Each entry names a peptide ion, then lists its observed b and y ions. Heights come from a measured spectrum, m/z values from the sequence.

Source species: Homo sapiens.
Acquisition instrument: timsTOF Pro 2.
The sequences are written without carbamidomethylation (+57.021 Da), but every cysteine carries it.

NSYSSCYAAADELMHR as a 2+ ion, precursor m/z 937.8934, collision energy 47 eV
<312.178, 50.9> <y2>, <365.146, 70.5> <b3>, <443.218, 49.0> <y3>, <452.178, 77.3> <b4>,
<556.302, 43.4> <y4>, <685.345, 81.2> <y5>, <800.372, 62.3> <y6>, <871.409, 28.9> <y7>,
<942.446, 66.7> <y8>, <1004.378, 30.8> <b9>, <1013.483, 100.0> <y9>, <1176.547, 53.5> <y10>,
<1190.442, 5.7> <b11>, <1336.577, 51.6> <y11>, <1423.609, 29.6> <y12>, <1432.568, 37.7> <b13>,
<1510.641, 22.0> <y13>

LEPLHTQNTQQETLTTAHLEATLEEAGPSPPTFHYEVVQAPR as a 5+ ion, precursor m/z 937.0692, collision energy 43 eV
<471.267, 38.0> <y4>, <517.767, 73.2> <b9(2+)>, <570.336, 29.1> <y5>, <590.330, 40.8> <b5>,
<645.826, 46.9> <b11(2+)>, <710.347, 72.1> <b12(2+)>, <722.373, 69.3> <y12(2+)>, <760.871, 25.1> <b13(2+)>,
<770.899, 100.0> <y13(2+)>, <798.447, 65.4> <y7>, <814.415, 84.9> <y14(2+)>, <817.413, 35.7> <b14(2+)>,
<862.941, 78.8> <y15(2+)>, <867.936, 46.9> <b15(2+)>, <891.452, 54.7> <y16(2+)>, <926.971, 50.8> <y17(2+)>,
<933.479, 5.0> <b8>, <961.510, 53.6> <y8>, <991.492, 71.5> <y18(2+)>, <1034.526, 52.0> <b9>,
<1056.013, 86.6> <y19(2+)>, <1098.569, 48.6> <y9>, <1229.614, 50.3> <b22(2+)>

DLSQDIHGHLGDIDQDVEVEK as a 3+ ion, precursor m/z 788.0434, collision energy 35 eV
<229.118, 34.9> <b2>, <276.155, 47.2> <y2>, <316.150, 33.8> <b3>, <375.224, 26.8> <y3>,
<444.209, 29.0> <b4>, <502.233, 46.1> <b9(2+)>, <504.266, 33.8> <y4>, <537.769, 54.6> <y9(2+)>,
<558.775, 23.8> <b10(2+)>, <559.236, 43.1> <b5>, <587.286, 53.2> <b11(2+)>, <603.335, 40.1> <y5>,
<644.799, 67.7> <b12(2+)>, <672.320, 52.1> <b6>, <680.336, 65.4> <y12(2+)>, <701.341, 56.5> <b13(2+)>,
<718.362, 20.8> <y6>, <758.855, 54.3> <b14(2+)>, <777.376, 62.8> <y14(2+)>, <809.379, 53.2> <b7>,
<822.884, 36.1> <b15(2+)>, <845.905, 43.5> <y15(2+)>, <846.420, 23.8> <y7>, <866.400, 32.3> <b8>,
<880.398, 29.7> <b16(2+)>, <902.447, 37.5> <y16(2+)>, <929.932, 47.9> <b17(2+)>, <959.961, 36.4> <y17(2+)>,
<961.447, 45.7> <y8>, <994.453, 30.1> <b18(2+)>, <1003.459, 54.6> <b9>, <1023.990, 30.9> <y18(2+)>,
<1043.987, 34.6> <b19(2+)>, <1067.506, 100.0> <y19(2+)>, <1074.531, 38.3> <y9>, <1108.509, 62.5> <b20(2+)>,
<1173.565, 51.3> <b11>, <1189.558, 30.9> <y10>, <1246.580, 16.4> <y11>, <1288.592, 17.1> <b12>,
<1359.664, 28.2> <y12>

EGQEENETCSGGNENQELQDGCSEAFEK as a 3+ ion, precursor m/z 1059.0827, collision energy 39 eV
<423.224, 62.1> <y3>, <494.261, 51.6> <y4>, <573.215, 59.5> <b5>, <642.282, 84.3> <y11(2+)>,
<710.336, 20.9> <y6>, <816.301, 55.6> <b7>, <870.366, 39.2> <y7>, <892.376, 69.9> <y15(2+)>,
<927.388, 45.8> <y8>, <949.397, 92.1> <y16(2+)>, <1042.415, 75.8> <y9>, <1049.935, 81.7> <y19(2+)>,
<1077.379, 62.1> <b9>, <1129.950, 46.4> <y20(2+)>, <1164.411, 51.0> <b10>, <1170.473, 62.7> <y10>,
<1412.600, 47.7> <y12>, <1431.059, 100.0> <y25(2+)>

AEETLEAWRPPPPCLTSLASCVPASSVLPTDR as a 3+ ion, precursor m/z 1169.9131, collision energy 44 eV
<488.246, 51.8> <y4>, <544.261, 34.7> <b5>, <601.330, 35.7> <y5>, <700.399, 45.6> <y6>,
<730.364, 4.7> <y14(2+)>, <744.341, 98.4> <b7>, <787.431, 60.1> <y7>, <874.463, 25.4> <y8>,
<930.420, 31.1> <b8>, <937.488, 40.4> <y18(2+)>, <945.500, 24.9> <y9>, <1025.009, 24.9> <b18(2+)>,
<1042.553, 32.6> <y10>, <1060.528, 100.0> <b19(2+)>, <1086.521, 58.0> <b9>, <1104.044, 5.2> <b20(2+)>,
<1141.621, 60.6> <y11>, <1184.059, 27.0> <b21(2+)>, <1211.609, 30.6> <y23(2+)>, <1233.593, 42.0> <b22(2+)>,
<1301.652, 28.5> <y12>, <1388.684, 33.2> <y13>, <1404.670, 58.0> <b26(2+)>, <1459.721, 34.2> <y14>

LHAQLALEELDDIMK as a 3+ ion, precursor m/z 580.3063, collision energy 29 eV
<450.246, 84.7> <b4>, <563.330, 86.3> <b5>, <634.367, 45.2> <b6>, <734.375, 21.0> <y6>,
<747.451, 81.4> <b7>, <863.418, 86.3> <y7>, <992.461, 100.0> <y8>

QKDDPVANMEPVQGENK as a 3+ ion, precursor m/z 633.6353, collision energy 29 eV
<386.203, 84.2> <y7(2+)>, <434.712, 100.0> <b8(2+)>, <447.220, 80.9> <y4>, <564.753, 84.9> <b10(2+)>,
<575.278, 45.4> <y5>, <584.267, 55.3> <b5>, <662.814, 66.5> <b12(2+)>, <683.336, 82.2> <b6>,
<754.373, 61.9> <b7>, <771.400, 55.3> <y7>, <868.416, 27.6> <b8>, <900.442, 54.0> <y8>,
<1031.483, 38.2> <y9>

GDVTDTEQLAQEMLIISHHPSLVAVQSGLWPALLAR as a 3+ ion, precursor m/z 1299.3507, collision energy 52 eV
<640.414, 100.0> <y6>, <826.493, 29.7> <y7>, <939.577, 40.1> <y8>, <958.049, 64.2> <y18(2+)>,
<1083.631, 47.2> <y10>, <1211.690, 28.8> <y11>, <1305.241, 15.6> <y24(2+)>

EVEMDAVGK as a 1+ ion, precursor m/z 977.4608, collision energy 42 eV
<374.240, 80.0> <y4>, <604.228, 100.0> <b5>, <620.307, 64.6> <y6>, <675.265, 58.2> <b6>,
<749.350, 94.5> <y7>, <774.334, 20.0> <b7>, <831.355, 52.7> <b8>, <848.418, 66.4> <y8>

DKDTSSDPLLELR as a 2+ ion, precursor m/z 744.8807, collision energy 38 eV
<244.129, 90.7> <b2>, <359.156, 46.3> <b3>, <417.246, 89.8> <y3>, <547.236, 94.4> <b5>,
<634.268, 53.7> <b6>, <740.466, 64.8> <y6>, <942.525, 61.1> <y8>, <1130.605, 51.9> <y10>,
<1245.632, 100.0> <y11>

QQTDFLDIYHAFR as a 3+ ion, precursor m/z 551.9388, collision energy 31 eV
<265.645, 42.4> <y4(2+)>, <322.187, 32.7> <y2>, <347.177, 100.0> <y5(2+)>, <393.224, 53.9> <y3>,
<461.233, 45.2> <y7(2+)>, <517.775, 51.2> <y8(2+)>, <530.283, 83.0> <y4>, <591.309, 46.5> <y9(2+)>,
<648.822, 50.2> <y10(2+)>, <693.347, 81.5> <y5>, <699.346, 39.2> <y11(2+)>, <733.352, 41.0> <b6>,
<806.431, 52.1> <y6>, <921.458, 63.1> <y7>, <1034.542, 29.5> <y8>, <1181.610, 61.8> <y9>,
<1296.637, 8.3> <y10>

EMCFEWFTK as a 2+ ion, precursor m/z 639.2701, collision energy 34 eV
<395.229, 76.1> <y3>, <421.121, 45.0> <b3>, <581.308, 100.0> <y4>, <697.232, 37.1> <b5>,
<710.351, 43.0> <y5>, <857.419, 44.6> <y6>, <1017.450, 56.6> <y7>

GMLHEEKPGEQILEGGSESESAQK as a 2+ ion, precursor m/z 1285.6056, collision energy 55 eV
<346.208, 100.0> <y3>, <433.241, 38.8> <y4>, <568.255, 42.1> <b5>, <649.315, 70.3> <y6>,
<697.297, 91.7> <b6>, <825.392, 87.6> <b7>, <979.433, 65.3> <y10>